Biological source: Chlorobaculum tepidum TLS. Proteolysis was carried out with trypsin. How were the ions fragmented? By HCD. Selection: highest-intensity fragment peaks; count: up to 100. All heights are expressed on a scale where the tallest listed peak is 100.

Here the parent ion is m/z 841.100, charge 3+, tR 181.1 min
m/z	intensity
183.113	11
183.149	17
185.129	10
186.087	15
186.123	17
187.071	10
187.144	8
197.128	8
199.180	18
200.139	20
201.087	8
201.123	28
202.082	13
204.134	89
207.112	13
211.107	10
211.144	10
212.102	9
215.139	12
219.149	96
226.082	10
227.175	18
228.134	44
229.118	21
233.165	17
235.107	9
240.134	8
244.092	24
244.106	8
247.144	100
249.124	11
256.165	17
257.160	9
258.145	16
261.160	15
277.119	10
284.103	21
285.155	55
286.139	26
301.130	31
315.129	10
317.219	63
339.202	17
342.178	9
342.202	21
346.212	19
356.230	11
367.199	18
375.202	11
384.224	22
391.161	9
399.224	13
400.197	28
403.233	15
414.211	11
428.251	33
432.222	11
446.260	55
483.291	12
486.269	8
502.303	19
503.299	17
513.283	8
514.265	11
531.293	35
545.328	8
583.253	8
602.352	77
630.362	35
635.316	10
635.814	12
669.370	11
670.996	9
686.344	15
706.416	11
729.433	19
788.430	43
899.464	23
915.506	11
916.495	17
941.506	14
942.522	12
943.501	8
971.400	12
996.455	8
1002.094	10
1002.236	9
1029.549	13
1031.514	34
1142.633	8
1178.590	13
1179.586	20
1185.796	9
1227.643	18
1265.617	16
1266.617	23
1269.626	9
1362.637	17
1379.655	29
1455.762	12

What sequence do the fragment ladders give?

The neutral mass is 2520.278 Da for the 3+ precursor at m/z 841.100.

y series (read from the C-terminus; start 19.018, water plus a proton):
y2 204.134: +185.116 = a gap that could be G + K
y3 317.219: +113.085 = L/I
y4 446.260: +129.041 = E
y5 545.328: +99.068 = V
y6 602.352: +57.024 = G
y7 788.430: +186.078 = W
y8 916.495: +128.065 = Q
y9 1031.514: +115.019 = D
y10 1178.590: +147.076 = F
y11 1265.617: +87.027 = S
y12 1379.655: +114.038 = N
Last y ion to whole peptide (MH+): 1141.63 = residues left unassigned

b series | from N-terminus | start H+ (1.007):
b2 247.144: +246.137 = a gap that could be F + V
b3 346.212: +99.068 = V
b5 531.293: +185.081 = a gap that could be A + N, or G + Q
b6 630.362: +99.069 = V
b7 729.433: +99.071 = V
b8 915.506: +186.073 = W
b9 1029.549: +114.043 = N
b10 1142.633: +113.084 = L/I

Putting the steps together: (246.137 Da)V(185.081 Da)VVWNLNSFDQWGVEL(185.116 Da). This is not a full sequence. L = Leu or Ile.

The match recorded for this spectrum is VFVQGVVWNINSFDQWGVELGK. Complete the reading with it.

Gap 246.137 -> VF (246.137)
Gap 185.081 -> QG (185.080)
Gap 185.116 -> GK (185.116)
Total: 2520.280 Da calculated, 2520.278 Da from the precursor.

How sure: very strong
Peak assignments:
186.09 → int(QG)
186.12 → y2-H2O
200.14 → int(VQ-CO)
201.12 → int(VE-CO)
202.08 → int(NS)
204.13 → y2
207.11 → int(SF-CO)
211.11 → int(VE-H2O)
219.15 → a2
228.13 → int(VQ)
229.12 → int(VE)
235.11 → int(SF)
244.09 → int(DQ)
244.11 → int(WG)
247.14 → b2
256.17 → int(GVV)
285.16 → int(VQG)
286.14 → int(GVE)
301.13 → int(WN)
317.22 → y3
342.18 → int(NIN)
342.20 → int(VEL)
346.21 → b3
375.20 → int(FVQ)
384.22 → int(VQGV)
391.16 → int(FDQ)
399.22 → int(GVEL)
400.20 → int(VWN)
414.21 → int(WNI)
428.25 → y4-H2O
432.22 → int(FVQG)
446.26 → y4
503.30 → a5
513.28 → b5-H2O
514.27 → b5-NH3
531.29 → b5
545.33 → y5
602.35 → y6
630.36 → b6
729.43 → b7
788.43 → y7
899.46 → y8-NH3
915.51 → b8
916.50 → y8
1029.55 → b9
1031.51 → y9
1142.63 → b10
1178.59 → y10
1265.62 → y11
1266.62 → y11 13C
1362.64 → y12-NH3
1379.66 → y12